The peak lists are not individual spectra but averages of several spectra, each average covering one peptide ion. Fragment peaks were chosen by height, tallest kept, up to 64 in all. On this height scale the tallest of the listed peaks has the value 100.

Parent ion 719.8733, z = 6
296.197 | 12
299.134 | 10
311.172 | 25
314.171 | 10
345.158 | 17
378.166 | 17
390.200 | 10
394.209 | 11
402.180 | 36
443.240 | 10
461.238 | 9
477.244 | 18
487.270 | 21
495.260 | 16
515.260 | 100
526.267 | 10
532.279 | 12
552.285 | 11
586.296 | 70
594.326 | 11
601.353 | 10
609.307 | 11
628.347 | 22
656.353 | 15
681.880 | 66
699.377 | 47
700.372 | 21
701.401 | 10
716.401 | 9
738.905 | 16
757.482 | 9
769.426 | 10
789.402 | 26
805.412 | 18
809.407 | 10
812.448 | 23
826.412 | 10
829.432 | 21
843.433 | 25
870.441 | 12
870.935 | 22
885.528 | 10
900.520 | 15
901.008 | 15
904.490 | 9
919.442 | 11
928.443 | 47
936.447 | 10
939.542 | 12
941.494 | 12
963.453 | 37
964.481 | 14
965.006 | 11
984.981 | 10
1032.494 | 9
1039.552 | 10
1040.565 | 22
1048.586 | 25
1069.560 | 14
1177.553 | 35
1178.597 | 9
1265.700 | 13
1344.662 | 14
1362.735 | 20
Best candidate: LTVEDLTGGN(+0.98)FTITN(+0.98)GGVFGSLMSTPIINPPQSAILGMHAIK [about even, 50%]
Identified fragments: b(3)-H2O = 296.197; b(4) = 443.240; y(6) = 656.353; y(13)^2 = 681.880; y(14)^2 = 738.905; y(7) = 769.426; b(8) = 829.432; y(17)^2 = 900.520; y(17)^2 13C = 901.008; y(10) = 1040.565; y(12) = 1265.700; b(13)-H2O = 1344.662; y(13) = 1362.735

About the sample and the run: In terms of species, the sample is from Escherichia coli. Fragmented by HCD.